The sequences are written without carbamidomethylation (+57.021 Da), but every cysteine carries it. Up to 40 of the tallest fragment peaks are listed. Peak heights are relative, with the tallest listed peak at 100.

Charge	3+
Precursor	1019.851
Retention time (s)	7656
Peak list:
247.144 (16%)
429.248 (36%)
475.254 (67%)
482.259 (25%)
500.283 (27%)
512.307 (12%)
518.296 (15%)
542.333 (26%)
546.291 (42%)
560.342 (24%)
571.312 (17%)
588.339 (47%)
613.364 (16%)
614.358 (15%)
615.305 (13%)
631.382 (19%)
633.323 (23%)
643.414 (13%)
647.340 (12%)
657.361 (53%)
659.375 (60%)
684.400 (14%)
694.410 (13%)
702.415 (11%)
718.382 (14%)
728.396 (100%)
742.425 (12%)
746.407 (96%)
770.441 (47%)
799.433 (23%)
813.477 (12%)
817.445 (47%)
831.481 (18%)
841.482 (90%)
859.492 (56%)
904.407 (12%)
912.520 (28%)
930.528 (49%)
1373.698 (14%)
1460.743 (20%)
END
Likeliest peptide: MQSMLQANPDIVGVISGNDEMALGAIAALK, 60%
Assigned peaks:
| m/z | ion |
|---|---|
| 1460.743 | y15 |
| 1373.698 | y14 |
| 643.414 | y7 |
| 904.407 | b8 |

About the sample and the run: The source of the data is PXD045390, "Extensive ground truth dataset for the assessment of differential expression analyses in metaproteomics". FASP (pure cultures, matrix 1) or S-Trap (matrices 2, 3) lysis and tryptic digestion, C18 desalting; peptides mixed at defined ratios; 1 µg on 75 cm C18 nanoLC, 140 min gradient, Orbitrap Exploris 480 DDA top15. Enzyme: trypsin. The fragmentation method was HCD, and the measurements were made on Orbitrap Exploris 480.